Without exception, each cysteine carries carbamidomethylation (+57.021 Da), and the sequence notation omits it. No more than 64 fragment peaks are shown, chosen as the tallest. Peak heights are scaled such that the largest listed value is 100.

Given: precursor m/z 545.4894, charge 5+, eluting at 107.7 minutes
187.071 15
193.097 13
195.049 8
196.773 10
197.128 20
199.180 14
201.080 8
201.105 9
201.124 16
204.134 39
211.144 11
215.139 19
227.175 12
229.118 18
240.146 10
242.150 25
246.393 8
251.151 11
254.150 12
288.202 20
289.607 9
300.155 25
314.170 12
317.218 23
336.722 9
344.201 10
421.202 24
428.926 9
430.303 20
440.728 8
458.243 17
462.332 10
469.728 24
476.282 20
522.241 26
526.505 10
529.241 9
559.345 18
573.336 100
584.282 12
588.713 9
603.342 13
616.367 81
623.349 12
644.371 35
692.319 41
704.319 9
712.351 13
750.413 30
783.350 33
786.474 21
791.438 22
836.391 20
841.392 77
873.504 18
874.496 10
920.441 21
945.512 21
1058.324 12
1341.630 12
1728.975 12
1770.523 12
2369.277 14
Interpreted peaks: 204.134 is y2 | 300.155 is int IGE | 317.218 is y3 | 421.202 is b7++ | 430.303 is y4 | 469.728 is b8++ | 529.241 is int PMGDK | 559.345 is y5 | 616.367 is y6 | 712.351 is b6 | 786.474 is y8 | 841.392 is b7 | 873.504 is y9 | 920.441 is b8-H2O
Proposed sequence: HRDFVGEPMGDKPVTALSGIGEILGK
Match confidence: high
Could also be: none
Modified residues: none | Formula: C120H195N33O37S | Calculated mass: 2722.4112 Da | Precursor mass error: -0.2 ppm | Matched intensity: 33% | Bonds covered: 10 of 25 | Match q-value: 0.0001 | Observed mass: 2722.411 Da | Order taken from the database: H1-G6, M9-L17, G19-I20, G25-K26

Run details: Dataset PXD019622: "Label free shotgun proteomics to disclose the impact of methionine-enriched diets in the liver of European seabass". Origin (species): Dicentrarchus labrax. The sample: material: liver; time: 85 days of feeding. The digesting enzyme was trypsin. Source instrument: Q Exactive.